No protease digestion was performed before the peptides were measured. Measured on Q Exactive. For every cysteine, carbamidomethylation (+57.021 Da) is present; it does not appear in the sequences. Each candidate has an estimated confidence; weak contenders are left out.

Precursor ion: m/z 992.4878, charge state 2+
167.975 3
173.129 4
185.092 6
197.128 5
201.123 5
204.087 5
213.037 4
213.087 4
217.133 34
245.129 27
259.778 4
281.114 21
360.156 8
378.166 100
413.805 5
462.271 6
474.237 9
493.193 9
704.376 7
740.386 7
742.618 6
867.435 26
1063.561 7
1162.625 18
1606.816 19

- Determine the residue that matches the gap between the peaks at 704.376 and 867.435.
  Measured gap 163.059 versus residue mass 163.063: a match to tyrosine (Y).

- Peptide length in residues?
  17 residues in total.

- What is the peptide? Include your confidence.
  KSFVQNYPVVSIEDPFD
Estimated confidence: 99%

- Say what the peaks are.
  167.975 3 ?
173.129 4 internal SI-CO
185.092 6 internal DP-CO
197.128 5 internal PV
201.123 5 internal SI
204.087 5 ?
213.037 4 ?
213.087 4 internal DP
217.133 34 internal PF-CO
245.129 27 internal PF
259.778 4 ?
281.114 21 y2
360.156 8 y3-H2O
378.166 100 y3
413.805 5 ?
462.271 6 b4
474.237 9 b8-NH3 2+
493.193 9 y4
704.376 7 b6
740.386 7 ?
742.618 6 ?
867.435 26 b7
1063.561 7 b9
1162.625 18 b10
1606.816 19 b14

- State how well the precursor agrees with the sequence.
  A theoretical m/z of 992.4886 puts the error at -0.8 ppm.

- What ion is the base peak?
  For m/z 378.166, the assignment is y3: the last 3 residues (PFD), charge 1+.